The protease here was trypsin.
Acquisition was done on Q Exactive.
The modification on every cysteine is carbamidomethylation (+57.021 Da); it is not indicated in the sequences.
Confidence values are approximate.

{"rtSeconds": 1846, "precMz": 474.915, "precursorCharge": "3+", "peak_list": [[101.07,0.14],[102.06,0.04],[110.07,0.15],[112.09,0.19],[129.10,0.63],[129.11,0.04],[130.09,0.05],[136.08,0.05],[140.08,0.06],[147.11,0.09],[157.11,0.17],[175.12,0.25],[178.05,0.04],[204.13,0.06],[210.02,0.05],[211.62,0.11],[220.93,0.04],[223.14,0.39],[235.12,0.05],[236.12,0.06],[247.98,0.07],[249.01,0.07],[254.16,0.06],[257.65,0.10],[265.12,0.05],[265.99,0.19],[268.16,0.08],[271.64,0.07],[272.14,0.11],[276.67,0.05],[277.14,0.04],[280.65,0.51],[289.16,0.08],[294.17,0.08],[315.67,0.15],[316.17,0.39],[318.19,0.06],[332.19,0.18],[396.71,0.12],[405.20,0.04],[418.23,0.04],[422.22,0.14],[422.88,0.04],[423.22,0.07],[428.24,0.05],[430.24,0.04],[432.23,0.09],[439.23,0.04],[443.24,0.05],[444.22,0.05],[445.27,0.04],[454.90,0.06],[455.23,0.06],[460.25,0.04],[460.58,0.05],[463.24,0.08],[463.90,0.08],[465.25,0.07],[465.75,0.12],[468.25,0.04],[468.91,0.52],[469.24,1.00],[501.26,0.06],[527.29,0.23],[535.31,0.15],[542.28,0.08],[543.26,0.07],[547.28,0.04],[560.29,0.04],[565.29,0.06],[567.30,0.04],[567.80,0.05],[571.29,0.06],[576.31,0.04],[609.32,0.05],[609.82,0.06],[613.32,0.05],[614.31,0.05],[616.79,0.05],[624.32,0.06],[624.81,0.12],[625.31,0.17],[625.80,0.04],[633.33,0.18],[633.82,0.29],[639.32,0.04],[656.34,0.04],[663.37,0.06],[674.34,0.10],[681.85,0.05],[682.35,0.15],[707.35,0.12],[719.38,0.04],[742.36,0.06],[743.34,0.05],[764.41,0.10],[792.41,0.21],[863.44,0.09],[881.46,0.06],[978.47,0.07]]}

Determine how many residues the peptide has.
11 residues long.

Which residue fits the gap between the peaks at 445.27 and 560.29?
Here the gap is 115.02, a match for asparagine (N) with deamidation with its residue mass of 115.03.

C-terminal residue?
Arginine [R].

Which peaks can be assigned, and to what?
y1 175.12 | y2 289.16 | y3 445.27 | y3²⁺ 223.14 | y4 560.29 | y4²⁺ 280.65 | y5²⁺ 316.17 | y8²⁺ 501.26 | y9²⁺ 565.29 | y10²⁺ 633.82 | b2 294.17 | b3 422.22 | b3²⁺ 211.62 | b4 535.31 | b4²⁺ 268.16 | b5 663.37 | b5²⁺ 332.19 | b6 792.41 | b6²⁺ 396.71 | b7 863.44 | b7²⁺ 432.23 | b8 978.47 | b9²⁺ 567.80 | b10²⁺ 624.81 | y1-H2O 157.11 | y2-NH3 272.14 | y3-NH3 428.24 | y4-H2O 542.28 | y4-NH3 543.26 | y5-NH3 614.31 | y6-H2O 742.36 | y6-NH3 743.34 | y10-NH3²⁺ 625.31 | b2-NH3 277.14 | b3-NH3 405.20 | b7-H2O²⁺ 423.22 | a1 129.11 | precursor-H2O³⁺ 468.91 | precursor-NH3³⁺ 469.24 | Q immonium 101.07 | E immonium 102.06 | H immonium 110.07 | R-NH3 immonium 112.09

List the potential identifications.
RHQLQEAN[+0.9840]RNR (0.99)